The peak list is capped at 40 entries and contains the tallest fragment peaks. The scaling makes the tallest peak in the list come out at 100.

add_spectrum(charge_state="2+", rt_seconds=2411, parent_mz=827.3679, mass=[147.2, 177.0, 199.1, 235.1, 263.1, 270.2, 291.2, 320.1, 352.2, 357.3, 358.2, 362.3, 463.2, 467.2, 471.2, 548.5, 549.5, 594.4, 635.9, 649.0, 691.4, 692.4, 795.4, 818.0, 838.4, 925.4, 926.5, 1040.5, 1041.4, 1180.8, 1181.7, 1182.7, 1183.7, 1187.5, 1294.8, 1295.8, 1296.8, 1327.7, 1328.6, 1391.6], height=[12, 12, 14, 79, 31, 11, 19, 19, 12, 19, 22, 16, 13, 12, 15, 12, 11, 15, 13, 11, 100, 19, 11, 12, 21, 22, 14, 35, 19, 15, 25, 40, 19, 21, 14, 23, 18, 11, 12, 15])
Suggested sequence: YVGFM(ox)DSFPMTASGK
Conf.: 99%
Calculated monoisotopic mass: 1652.7215 Da | Explained intensity: 58% | Backbone bonds with an ion: 10 of 14 | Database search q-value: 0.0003 | Measured neutral mass: 1652.721 Da
Peaks accounted for:
y1 147.2
a2 235.1
b2 263.1
y3 291.2
b3 320.1
y4 362.3
y5 or y9++ 463.2
b4 467.2
y6 or y11++ 594.4
y7 691.4
y7 M+1 692.4
y8 838.4
y9 925.4
y9 M+1 926.5
y10 1040.5
y10 M+1 1041.4
y11 1187.5
y13 1391.6

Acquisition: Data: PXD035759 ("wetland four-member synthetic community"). Sample conditions: organism: Ruminiclostridium cellulolyticum + Desulfovibrio vulgaris + Methanospirillum hungatei + Methanosaeta concilii; strain: H10 + Hildenborough + JF-1 + GP6; material: cells (quad-culture cell pellet); medium: modified VM medium with 10 g/L cellulose. Proteolysis was carried out with trypsin. Acquired on LTQ Orbitrap Elite with HCD. The fragment scans are low resolution (about ±0.5 m/z).